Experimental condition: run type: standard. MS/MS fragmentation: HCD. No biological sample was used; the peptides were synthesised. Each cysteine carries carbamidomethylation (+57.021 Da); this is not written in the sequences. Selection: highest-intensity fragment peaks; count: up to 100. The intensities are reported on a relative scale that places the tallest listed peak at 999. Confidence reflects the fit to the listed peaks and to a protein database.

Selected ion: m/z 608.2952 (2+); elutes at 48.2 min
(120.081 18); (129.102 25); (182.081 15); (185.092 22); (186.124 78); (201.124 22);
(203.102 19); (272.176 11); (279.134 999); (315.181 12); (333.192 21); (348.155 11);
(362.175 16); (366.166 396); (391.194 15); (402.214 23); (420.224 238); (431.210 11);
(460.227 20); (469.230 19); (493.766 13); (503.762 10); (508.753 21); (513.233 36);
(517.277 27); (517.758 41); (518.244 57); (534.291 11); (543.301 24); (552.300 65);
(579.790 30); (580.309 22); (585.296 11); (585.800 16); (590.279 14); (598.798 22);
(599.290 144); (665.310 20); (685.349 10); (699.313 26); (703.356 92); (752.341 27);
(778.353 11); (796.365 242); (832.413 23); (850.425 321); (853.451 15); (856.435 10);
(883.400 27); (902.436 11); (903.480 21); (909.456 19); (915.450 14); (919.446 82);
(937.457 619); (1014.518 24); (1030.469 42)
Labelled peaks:
y1 +Y: 182.081
y2 +P: 279.134
y3 +S: 366.166
y4 +F: 513.233
y5 +W: 699.313
y6 +P: 796.365
y7 +S: 883.400
y8 +F: 1030.469
y9^2+ +K: 579.790
b2 +GK: 186.124
b3 +F: 333.192
b4 +S: 420.224
b5 +P: 517.277
b6 +W: 703.356
b7 +F: 850.425
b8 +S: 937.457
b8^2+: 469.230
b9^2+ +P: 517.758
y3-H2O: 348.155
y6-H2O: 778.353
b3-H2O: 315.181
b4-H2O: 402.214
b6-H2O: 685.349
b7-H2O: 832.413
b8-H2O: 919.446
b8-H2O^2+: 460.227
b9-H2O^2+: 508.753
a8: 909.456
prec-H2O^2+: 599.290
int SP: 185.092
int PWF: 431.210
F immonium: 120.081
Rank 1: GKFSPWFSPY (prob. 0.99)
Modified residues: none | Calculated mass: 1214.5760 Da | Matched intensity: 88% | Cleavages seen: 9 of 9